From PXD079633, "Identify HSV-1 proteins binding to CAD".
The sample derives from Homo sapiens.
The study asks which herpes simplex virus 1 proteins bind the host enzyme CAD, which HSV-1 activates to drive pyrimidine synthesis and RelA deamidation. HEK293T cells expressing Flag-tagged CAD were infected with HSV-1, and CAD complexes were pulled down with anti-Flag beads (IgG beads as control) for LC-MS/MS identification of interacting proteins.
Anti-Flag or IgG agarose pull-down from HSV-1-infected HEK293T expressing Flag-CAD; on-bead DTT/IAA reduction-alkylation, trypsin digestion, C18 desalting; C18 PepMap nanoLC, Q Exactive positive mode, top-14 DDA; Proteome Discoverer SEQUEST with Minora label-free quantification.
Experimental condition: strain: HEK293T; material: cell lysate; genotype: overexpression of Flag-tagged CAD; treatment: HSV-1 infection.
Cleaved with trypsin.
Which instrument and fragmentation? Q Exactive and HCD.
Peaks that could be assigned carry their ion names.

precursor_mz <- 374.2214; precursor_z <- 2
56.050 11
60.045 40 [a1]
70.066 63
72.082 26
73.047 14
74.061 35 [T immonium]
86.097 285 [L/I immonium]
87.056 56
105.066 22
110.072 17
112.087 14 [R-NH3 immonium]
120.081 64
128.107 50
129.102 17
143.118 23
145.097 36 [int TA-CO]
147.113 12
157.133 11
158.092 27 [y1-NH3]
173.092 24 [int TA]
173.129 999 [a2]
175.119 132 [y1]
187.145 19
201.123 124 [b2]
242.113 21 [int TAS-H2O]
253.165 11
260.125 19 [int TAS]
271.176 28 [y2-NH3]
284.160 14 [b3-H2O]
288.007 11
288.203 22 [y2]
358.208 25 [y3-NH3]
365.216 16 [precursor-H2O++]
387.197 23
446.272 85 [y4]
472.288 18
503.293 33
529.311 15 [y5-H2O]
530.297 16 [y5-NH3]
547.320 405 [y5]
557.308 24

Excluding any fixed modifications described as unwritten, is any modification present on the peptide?
No.

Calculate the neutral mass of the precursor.
746.428 Da. Working: subtract the proton mass 1.00728 from the m/z, then multiply by 2.

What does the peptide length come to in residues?
It has 7 residues.

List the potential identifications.
SITASLR, 0.95

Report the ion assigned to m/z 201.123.
m/z 201.123, ion b2, the first 2 residues (SI), charge 1+.